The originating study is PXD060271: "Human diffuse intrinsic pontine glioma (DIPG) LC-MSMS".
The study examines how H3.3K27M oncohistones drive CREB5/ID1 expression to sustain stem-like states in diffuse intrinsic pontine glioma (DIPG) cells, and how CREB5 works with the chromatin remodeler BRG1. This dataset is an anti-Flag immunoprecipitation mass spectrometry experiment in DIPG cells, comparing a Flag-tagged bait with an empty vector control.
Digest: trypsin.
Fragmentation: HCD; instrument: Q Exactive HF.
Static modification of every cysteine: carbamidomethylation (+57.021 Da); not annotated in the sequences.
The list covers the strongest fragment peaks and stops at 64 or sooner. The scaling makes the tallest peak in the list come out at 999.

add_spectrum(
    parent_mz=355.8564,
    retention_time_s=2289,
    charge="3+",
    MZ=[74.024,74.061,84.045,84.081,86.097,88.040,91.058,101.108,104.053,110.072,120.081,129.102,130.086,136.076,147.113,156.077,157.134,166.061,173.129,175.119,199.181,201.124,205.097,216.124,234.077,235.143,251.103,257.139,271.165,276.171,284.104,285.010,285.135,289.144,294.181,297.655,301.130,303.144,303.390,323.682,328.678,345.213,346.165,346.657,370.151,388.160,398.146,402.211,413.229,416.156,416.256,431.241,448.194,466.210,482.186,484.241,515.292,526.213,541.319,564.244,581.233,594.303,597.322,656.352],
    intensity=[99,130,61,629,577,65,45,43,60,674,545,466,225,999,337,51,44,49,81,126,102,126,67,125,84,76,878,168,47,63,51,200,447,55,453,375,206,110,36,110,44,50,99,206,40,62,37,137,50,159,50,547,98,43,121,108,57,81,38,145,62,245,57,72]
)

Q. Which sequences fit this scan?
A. YVFDTHKR
ID confidence: strong

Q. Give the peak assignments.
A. 136.076 -> imm(Y), 110.072 -> imm(H), 84.081 -> imm(K-NH3), 120.081 -> imm(F), 402.211 -> y6^2, 74.061 -> imm(T), 175.119 -> y1, 235.143 -> a2, 656.352 -> y5, 88.040 -> imm(D), 271.165 -> y4^2, 328.678 -> y5^2, 101.108 -> imm(K), 541.319 -> y4

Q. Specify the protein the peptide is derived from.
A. Selenocysteine-specific elongation factor (EEFSEC, P57772), residues 584 to 591.

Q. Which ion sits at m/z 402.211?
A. The peak at m/z 402.211 is y6^2: the last 6 residues (FDTHKR), charge 2+.